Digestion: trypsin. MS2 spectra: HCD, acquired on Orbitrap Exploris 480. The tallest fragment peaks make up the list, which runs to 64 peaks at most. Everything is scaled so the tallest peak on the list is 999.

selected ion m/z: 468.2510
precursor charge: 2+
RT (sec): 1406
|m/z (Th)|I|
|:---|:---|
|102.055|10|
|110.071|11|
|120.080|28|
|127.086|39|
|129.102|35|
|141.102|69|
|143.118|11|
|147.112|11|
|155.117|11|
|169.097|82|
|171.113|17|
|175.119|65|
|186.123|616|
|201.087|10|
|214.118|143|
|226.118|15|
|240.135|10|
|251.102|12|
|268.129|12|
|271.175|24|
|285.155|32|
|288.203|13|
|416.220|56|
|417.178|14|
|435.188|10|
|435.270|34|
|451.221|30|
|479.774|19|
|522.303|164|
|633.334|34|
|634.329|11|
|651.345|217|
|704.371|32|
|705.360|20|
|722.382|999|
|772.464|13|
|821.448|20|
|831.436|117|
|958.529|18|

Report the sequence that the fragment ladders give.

The precursor at m/z 468.2510 with charge 2+ has a neutral mass of 934.487 Da.

y series (read from the C-terminus; start 19.018, water plus a proton):
y1 175.119: +156.101 = R
y2 288.203: +113.084 = L/I
y3 435.270: +147.067 = F
y4 522.303: +87.033 = S
y5 651.345: +129.042 = E
y6 722.382: +71.037 = A
y7 821.448: +99.066 = V
Remaining mass between the last y ion and MH+: 114.05 = N

Take a proton (1.007) as the start and read the b series from the N-terminus:
b2 214.118: +213.111 = a gap that fits G + R, or N + V (order open)
b3 285.155: +71.037 = A

NVAESFIR is the matched peptide, and its calculated mass is 934.487 Da. The masses do not tell L from I, so that choice is not read from the ladders.

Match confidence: high
Ion assignments: 102.055 is imm(E), 120.080 is imm(F), 143.118 is internal VA-28, 171.113 is internal VA, 175.119 is y1, 186.123 is a2, 201.087 is internal AE, 214.118 is b2, 268.129 is b3-17, 271.175 is y2-17, 285.155 is b3, 288.203 is y2, 435.188 is internal AESF, 435.270 is y3, 522.303 is y4, 633.334 is y5-18, 651.345 is y5, 704.371 is y6-18, 705.360 is y6-17, 722.382 is y6, 821.448 is y7